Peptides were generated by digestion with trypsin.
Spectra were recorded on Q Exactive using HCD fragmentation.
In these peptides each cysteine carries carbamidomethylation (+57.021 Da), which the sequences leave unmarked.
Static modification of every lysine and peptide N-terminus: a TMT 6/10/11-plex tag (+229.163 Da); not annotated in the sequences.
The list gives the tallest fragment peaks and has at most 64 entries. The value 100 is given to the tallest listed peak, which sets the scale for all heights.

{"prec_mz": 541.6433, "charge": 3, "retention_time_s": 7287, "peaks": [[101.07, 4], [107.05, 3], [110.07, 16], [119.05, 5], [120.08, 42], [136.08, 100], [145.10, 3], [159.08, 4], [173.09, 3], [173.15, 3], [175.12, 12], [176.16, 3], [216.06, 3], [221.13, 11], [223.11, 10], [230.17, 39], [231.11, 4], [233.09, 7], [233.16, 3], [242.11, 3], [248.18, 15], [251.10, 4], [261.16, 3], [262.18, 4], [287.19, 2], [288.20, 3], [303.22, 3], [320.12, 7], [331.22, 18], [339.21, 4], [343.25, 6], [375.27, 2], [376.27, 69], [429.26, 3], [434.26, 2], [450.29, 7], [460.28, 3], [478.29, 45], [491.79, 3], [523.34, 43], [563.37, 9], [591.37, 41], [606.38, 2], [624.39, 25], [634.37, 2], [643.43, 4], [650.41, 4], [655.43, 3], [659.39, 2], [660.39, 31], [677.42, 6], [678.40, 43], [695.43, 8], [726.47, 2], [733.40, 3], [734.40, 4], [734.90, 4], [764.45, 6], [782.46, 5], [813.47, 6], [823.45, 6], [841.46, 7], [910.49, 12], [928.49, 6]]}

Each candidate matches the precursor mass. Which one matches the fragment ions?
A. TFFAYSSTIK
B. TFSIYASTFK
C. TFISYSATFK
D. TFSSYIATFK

Option C. b and y ions that find a matching peak: 3 for A, 9 for B, 12 for C and 8 for D.

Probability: 99%
Marked peaks: 376.27 y1 | 523.34 y2 | 262.18 y2(2+) | 624.39 y3 | 695.43 y4 | 782.46 y5 | 331.22 b1 | 478.29 b2 | 591.37 b3 | 678.40 b4 | 841.46 b5 | 928.49 b6 | 606.38 y3-H2O | 677.42 y4-H2O | 339.21 y4-H2O(2+) | 764.45 y5-H2O | 460.28 b2-H2O | 660.39 b4-H2O | 823.45 b5-H2O | 910.49 b6-H2O | 303.22 a1 | 450.29 a2 | 563.37 a3 | 650.41 a4 | 813.47 a5 | 145.10 int. AT-CO | 159.08 int. SA | 173.09 int. AT | 223.11 int. SY-CO | 233.09 int. SY-H2O | 233.16 int. FI-CO | 251.10 int. SY | 261.16 int. FI | 120.08 immonium F | 136.08 immonium Y | 230.17 cleaved tag